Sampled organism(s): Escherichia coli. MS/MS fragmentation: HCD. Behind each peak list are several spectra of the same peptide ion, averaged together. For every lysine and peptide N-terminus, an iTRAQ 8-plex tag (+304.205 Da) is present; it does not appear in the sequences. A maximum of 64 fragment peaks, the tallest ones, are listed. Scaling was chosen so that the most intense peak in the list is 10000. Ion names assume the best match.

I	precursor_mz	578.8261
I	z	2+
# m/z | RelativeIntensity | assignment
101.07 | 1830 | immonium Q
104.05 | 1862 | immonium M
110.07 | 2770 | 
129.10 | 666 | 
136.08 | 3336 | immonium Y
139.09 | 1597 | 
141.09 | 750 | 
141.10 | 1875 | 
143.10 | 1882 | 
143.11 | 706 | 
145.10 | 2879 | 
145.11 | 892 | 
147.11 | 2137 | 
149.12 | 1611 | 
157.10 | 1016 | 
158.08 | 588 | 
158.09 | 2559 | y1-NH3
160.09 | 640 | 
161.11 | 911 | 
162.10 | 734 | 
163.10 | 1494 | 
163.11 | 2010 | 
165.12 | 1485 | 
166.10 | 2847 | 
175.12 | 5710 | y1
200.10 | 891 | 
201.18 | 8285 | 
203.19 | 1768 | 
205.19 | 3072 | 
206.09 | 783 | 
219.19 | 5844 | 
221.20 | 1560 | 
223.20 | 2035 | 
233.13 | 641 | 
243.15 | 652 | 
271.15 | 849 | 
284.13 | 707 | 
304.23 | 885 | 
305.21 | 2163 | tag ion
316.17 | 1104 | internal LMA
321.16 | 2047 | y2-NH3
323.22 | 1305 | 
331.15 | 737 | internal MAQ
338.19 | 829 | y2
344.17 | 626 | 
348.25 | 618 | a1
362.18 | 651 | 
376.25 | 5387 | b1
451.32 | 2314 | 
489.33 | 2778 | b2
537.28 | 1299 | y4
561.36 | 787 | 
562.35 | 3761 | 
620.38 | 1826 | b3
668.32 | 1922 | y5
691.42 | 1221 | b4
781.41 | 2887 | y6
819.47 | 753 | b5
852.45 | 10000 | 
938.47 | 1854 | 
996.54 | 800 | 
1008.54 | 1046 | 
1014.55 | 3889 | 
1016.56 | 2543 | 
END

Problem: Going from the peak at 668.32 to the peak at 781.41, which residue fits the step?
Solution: Between the peaks lies a gap of 113.09, matching leucine or isoleucine (L/I), for which the residue mass is 113.08.

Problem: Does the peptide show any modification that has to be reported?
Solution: None to report.

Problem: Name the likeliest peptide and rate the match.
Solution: ALMAQYR
Match confidence: almost certain